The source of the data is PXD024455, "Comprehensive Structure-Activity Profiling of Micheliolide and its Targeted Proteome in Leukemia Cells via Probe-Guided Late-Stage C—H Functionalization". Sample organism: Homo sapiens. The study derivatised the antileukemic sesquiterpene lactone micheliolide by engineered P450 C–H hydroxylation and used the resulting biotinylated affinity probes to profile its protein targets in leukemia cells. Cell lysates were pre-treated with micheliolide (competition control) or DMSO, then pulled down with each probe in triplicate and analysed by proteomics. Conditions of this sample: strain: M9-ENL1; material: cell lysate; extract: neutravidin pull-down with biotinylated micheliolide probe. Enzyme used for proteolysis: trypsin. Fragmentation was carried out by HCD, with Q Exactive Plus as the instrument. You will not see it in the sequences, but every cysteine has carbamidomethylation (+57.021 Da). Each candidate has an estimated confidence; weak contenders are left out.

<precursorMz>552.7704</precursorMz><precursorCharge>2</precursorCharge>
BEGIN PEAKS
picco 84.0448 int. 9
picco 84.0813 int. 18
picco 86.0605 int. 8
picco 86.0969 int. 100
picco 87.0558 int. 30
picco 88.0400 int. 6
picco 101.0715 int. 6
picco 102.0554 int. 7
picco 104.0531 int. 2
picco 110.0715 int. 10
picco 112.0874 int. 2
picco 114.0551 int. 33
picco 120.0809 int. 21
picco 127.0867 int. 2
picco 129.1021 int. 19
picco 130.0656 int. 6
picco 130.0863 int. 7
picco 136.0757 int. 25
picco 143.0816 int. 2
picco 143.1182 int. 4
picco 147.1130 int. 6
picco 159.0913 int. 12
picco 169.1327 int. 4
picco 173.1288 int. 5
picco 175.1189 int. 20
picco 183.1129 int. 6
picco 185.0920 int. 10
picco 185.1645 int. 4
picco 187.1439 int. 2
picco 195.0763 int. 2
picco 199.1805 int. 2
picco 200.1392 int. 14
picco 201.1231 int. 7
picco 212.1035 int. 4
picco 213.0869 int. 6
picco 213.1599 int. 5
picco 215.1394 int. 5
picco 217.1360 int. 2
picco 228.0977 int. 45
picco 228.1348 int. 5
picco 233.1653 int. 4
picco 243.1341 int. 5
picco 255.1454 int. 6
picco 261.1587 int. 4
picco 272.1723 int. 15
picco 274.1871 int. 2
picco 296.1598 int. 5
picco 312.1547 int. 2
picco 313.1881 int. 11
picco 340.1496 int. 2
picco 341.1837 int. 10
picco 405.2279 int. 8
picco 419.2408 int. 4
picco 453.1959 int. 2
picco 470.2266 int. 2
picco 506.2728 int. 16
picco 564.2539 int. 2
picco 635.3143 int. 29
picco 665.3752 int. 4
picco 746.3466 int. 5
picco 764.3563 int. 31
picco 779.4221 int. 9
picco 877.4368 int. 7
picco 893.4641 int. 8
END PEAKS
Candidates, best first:
  [Acetyl]-ANLEESFPR, near certain, 99%
Modified residues: acetylation on the N-terminus
Elemental formula: C48H73N13O17
Share of listed intensity explained: 65%
Bonds covered: 8 of 8
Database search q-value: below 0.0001
Protein: Protein RRP5 homolog (PDCD11, Q14690)
Residues: 2-10
Organism: Homo sapiens
Peak labels:
imm E-H2O	84.0448
a1	86.0605
imm L/I	86.0969
imm N	87.0558
imm E	102.0554
imm R-NH3	112.0874
b1	114.0551
imm F	120.0809
y1	175.1189
int. NL-CO	200.1392
int. LE-CO	215.1394
b2	228.0977
int. NL	228.1348
int. LE	243.1341
y2-NH3	255.1454
y2	272.1723
a3	313.1881
b3	341.1837
y3	419.2408
b4-NH3	453.1959
b4	470.2266
y4	506.2728
y5	635.3143
y6-H2O	746.3466
y6	764.3563
y7	877.4368